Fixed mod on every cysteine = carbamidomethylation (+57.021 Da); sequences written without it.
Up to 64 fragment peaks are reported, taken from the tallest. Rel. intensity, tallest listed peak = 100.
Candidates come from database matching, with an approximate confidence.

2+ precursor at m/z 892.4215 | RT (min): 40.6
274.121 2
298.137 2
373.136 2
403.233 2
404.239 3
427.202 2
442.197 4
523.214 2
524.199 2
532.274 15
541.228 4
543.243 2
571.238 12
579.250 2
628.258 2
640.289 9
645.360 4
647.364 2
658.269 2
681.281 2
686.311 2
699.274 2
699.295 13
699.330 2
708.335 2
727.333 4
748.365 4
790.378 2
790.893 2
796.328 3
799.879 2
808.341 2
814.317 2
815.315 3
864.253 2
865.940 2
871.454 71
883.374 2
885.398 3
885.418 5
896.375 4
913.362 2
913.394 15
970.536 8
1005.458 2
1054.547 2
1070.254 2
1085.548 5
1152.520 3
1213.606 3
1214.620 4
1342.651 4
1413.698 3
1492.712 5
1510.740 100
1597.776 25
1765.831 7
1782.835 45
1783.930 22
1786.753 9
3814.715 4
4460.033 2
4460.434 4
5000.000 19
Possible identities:
1. DASPAEQDVPEIEQQK, 0.99
Calculated monoisotopic mass: 1782.8272 Da
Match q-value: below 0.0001
Neutral mass: 1782.828 Da
Assigned peaks: 373.136 int EQD, 403.233 y3, 442.197 b5, 532.274 y4, 541.228 int PAEQD, 543.243 a6, 571.238 b6, 645.360 y5, 681.281 b7-H2O, 699.295 b7, 790.378 y14-H2O++, 814.317 b8, 871.454 y7, 885.398 a9, 896.375 b9-NH3, 913.394 b9, 970.536 y8, 1085.548 y9, 1213.606 y10, 1214.620 y10 M+1, 1342.651 y11, 1413.698 y12, 1492.712 y13-H2O, 1510.740 y13, 1597.776 y14

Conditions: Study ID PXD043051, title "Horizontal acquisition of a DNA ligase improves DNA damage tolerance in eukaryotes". Sample: Adineta vaga. Protein cleavage by trypsin. The peptides were measured on timsTOF Pro.